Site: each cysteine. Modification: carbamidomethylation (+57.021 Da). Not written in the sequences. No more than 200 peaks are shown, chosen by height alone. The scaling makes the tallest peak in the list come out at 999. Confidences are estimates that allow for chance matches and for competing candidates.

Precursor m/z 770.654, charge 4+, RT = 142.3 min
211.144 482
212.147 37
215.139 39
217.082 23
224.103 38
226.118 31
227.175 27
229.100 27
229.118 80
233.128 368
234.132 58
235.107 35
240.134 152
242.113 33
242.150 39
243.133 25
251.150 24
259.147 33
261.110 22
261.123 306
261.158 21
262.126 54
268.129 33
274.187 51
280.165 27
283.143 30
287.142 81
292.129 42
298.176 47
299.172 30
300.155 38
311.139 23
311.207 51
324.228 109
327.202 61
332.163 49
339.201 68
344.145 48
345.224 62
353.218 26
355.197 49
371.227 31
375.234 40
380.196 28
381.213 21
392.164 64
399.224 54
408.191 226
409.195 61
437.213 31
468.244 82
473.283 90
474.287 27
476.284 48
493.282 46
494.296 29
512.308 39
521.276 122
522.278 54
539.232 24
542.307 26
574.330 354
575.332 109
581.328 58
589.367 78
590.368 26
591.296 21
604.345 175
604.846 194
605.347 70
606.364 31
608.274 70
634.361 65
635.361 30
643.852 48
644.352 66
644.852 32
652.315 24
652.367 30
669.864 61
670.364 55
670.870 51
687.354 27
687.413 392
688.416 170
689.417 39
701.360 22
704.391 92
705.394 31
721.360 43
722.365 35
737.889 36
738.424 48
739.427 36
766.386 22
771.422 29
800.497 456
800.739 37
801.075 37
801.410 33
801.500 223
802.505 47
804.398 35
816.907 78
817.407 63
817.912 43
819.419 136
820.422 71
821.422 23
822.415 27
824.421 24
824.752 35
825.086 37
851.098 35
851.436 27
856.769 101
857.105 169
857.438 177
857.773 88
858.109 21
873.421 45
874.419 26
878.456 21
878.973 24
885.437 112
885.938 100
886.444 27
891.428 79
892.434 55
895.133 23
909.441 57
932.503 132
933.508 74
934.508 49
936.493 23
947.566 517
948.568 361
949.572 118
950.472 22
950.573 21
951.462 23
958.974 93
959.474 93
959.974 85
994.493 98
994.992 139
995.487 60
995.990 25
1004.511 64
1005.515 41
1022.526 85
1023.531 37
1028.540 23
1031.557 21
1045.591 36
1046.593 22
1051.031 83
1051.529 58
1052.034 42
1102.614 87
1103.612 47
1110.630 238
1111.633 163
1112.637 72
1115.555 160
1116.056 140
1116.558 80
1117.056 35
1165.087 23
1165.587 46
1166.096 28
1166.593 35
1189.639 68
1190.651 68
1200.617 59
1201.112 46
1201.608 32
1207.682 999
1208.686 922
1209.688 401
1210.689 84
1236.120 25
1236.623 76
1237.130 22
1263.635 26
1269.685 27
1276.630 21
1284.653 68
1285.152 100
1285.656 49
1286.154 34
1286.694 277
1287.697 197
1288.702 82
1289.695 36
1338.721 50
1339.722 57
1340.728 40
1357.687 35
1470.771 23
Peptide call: TSPLLPAAVELAFHTVNCSALNAEELRR (prob. 90%)
Mods: only the fixed ones; Chemical formula: C134H219N39O42S; Theoretical neutral mass: 3078.5921 Da; Matched intensity: 19%; Bond coverage: 12 of 27; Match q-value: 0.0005; Precursor neutral mass: 3078.587 Da
Annotated peaks: 766.386 [y13++] | 816.907 [y14++ +T] | 885.437 [y15++ +H] | 958.974 [y16++ +F] | 994.493 [y17++ +A] | 1051.031 [y18++ +L] | 1115.555 [y19++ +E] | 1165.087 [y20++ +V] | 1200.617 [y21++ +A] | 800.739 [y21+++] | 1236.120 [y22++ +A] | 824.421 [y22+++] | 1284.653 [y23++ +P] | 856.769 [y23+++] | 399.224 [b4] | 512.308 [b5 +L] | 268.129 [b3-H2O] | 381.213 [b4-H2O] | 494.296 [b5-H2O] | 371.227 [a4] | 801.075 [y21+++ isotope] | 801.410 [y21+++ 2nd isotope] | 817.407 [y14++ isotope] | 817.912 [y14++ 2nd isotope] | 824.752 [y22+++ isotope] | 825.086 [y22+++ 2nd isotope] | 857.105 [y23+++ isotope] | 857.438 [y23+++ 2nd isotope] | 857.773 [y23+++ 3rd isotope] | 885.938 [y15++ isotope] | 886.444 [y15++ 2nd isotope] | 959.474 [y16++ isotope] | 959.974 [y16++ 2nd isotope] | 994.992 [y17++ isotope] | 995.487 [y17++ 2nd isotope] | 995.990 [y17++ 3rd isotope] | 1051.529 [y18++ isotope] | 1052.034 [y18++ 2nd isotope] | 1116.056 [y19++ isotope] | 1116.558 [y19++ 2nd isotope] | 1117.056 [y19++ 3rd isotope] | 1165.587 [y20++ isotope] | 1166.096 [y20++ 2nd isotope] | 1166.593 [y20++ 3rd isotope] | 1201.112 [y21++ isotope] | 1201.608 [y21++ 2nd isotope] | 1285.152 [y23++ isotope] | 1285.656 [y23++ 2nd isotope] | 1286.154 [y23++ 3rd isotope]

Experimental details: Sample: Dicentrarchus labrax. Sample details: material: liver; time: 85 days of feeding. Enzymatic digestion was performed using trypsin. MS used: Q Exactive.